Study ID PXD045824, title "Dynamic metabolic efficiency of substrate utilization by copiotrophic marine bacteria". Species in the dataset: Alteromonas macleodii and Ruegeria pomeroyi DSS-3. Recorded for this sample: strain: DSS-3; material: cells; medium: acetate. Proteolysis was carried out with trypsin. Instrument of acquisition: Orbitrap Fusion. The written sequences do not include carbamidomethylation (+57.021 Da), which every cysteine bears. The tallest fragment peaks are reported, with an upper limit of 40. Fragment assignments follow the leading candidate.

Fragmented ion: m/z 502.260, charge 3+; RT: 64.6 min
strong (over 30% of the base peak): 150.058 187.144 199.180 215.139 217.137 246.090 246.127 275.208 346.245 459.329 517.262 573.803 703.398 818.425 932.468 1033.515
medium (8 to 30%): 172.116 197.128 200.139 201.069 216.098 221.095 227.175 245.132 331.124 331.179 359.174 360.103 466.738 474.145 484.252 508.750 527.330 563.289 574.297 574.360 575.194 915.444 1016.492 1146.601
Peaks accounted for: 187.144 (int. LT-CO), 197.128 (int. LT-H2O), 199.180 (int. IL-CO), 200.139 (int. AK), 215.139 (int. LT), 216.098 (int. TN), 217.137 (int. MI-CO), 227.175 (int. IL), 245.132 (int. MI), 246.090 (b_3), 275.208 (y_2), 331.124 (int. TND), 331.179 (a_4), 346.245 (y_3), 359.174 (b_4), 360.103 (int. DED), 459.329 (y_4), 466.738 (y_8^2), 474.145 (int. NDED), 508.750 (y_9-NH3^2), 517.262 (y_9^2), 573.803 (y_10^2), 574.360 (y_5), 703.398 (y_6), 818.425 (y_7), 915.444 (y_8-NH3), 932.468 (y_8), 1016.492 (y_9-NH3), 1033.515 (y_9), 1146.601 (y_10)
Peptide: GGMILTNDEDIAKK - 99%
Modifications: none
Formula: C63H109N17O23S
Calculated mass: 1503.7603 Da
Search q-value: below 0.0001
Organism: Ruegeria pomeroyi
Neutral mass: 1503.758 Da